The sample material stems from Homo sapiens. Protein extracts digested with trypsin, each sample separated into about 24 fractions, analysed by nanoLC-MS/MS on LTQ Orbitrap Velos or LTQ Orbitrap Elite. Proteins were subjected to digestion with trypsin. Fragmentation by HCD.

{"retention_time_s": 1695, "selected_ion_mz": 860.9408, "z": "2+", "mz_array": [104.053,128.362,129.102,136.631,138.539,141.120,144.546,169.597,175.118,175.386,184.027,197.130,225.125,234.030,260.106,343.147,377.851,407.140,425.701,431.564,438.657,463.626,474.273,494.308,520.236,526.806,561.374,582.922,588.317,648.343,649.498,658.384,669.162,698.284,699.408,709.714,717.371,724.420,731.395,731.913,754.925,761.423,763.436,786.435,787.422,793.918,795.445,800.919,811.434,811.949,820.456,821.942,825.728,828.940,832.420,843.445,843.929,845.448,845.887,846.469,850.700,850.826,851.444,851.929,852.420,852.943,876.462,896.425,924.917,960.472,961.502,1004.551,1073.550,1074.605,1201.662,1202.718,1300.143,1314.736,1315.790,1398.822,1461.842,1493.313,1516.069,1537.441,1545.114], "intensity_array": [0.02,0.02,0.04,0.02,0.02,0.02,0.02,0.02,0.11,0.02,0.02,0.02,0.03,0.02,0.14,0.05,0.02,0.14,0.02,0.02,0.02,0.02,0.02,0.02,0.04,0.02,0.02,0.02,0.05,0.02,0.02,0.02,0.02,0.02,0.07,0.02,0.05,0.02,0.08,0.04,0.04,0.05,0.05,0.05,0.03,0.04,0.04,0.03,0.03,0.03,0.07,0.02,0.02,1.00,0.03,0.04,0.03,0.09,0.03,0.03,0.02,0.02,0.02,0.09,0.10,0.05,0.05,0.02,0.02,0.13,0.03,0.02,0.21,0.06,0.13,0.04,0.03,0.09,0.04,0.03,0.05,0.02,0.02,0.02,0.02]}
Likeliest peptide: MQM[Oxidation]LKLDKENAIDR
Est. probability: 50%
Other candidates: MQM[Oxidation]LKLDKENALDR (50%)
The sequence fits with Ile and with Leu.
Peak labels for the first candidate: 104.053 (imm(M)), 175.118 (y1), 260.106 (b2), 407.140 (b3), 474.273 (y4), 520.236 (b4), 588.317 (y5), 731.395 (y12 2+), 828.940 (parent-CH4SO 2+), 845.448 (y7), 851.929 (parent-H2O 2+), 852.420 (parent-NH3 2+), 960.472 (y8), 1073.550 (y9), 1201.662 (y10), 1314.736 (y11)